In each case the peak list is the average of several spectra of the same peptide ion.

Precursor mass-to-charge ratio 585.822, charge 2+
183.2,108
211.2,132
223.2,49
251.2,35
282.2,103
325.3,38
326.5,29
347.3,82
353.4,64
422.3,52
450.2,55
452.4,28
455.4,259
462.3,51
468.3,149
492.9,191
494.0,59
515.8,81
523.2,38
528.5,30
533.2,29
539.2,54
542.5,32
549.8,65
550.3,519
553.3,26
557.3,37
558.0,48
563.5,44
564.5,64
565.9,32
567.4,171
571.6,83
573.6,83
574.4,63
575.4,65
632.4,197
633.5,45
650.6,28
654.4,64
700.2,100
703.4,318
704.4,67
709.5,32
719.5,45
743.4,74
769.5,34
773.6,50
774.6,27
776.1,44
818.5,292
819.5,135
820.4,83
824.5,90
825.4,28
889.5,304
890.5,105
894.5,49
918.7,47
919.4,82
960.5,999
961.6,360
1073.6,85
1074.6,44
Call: PLAADAGLDSLK
Posterior probability: 99%
Next best: none
Elemental formula: C51H87N13O18 | Calculated monoisotopic mass: 1169.6292 Da | Explained intensity: 59%
Marked peaks:
- a2, 183.2
- b2, 211.2
- b3, 282.2
- a4, 325.3
- y3, 347.3
- b4, 353.4
- b5-H2O, 450.2
- y4, 462.3
- b5, 468.3
- b6, 539.2
- y5-H2O, 557.3
- y5, 575.4
- y6, 632.4
- y6 13C, 633.5
- y7, 703.4
- y7 13C, 704.4
- b8, 709.5
- y8, 818.5
- y8 13C, 819.5
- b9, 824.5
- b9 13C, 825.4
- y9, 889.5
- y9 13C, 890.5
- y10, 960.5
- y10 13C, 961.6
- y11, 1073.6
- y11 13C, 1074.6

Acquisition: Sample: Schizosaccharomyces pombe. For these spectra the fragmentation method was CID. Fragments were measured at unit resolution, so match them within 0.5 m/z.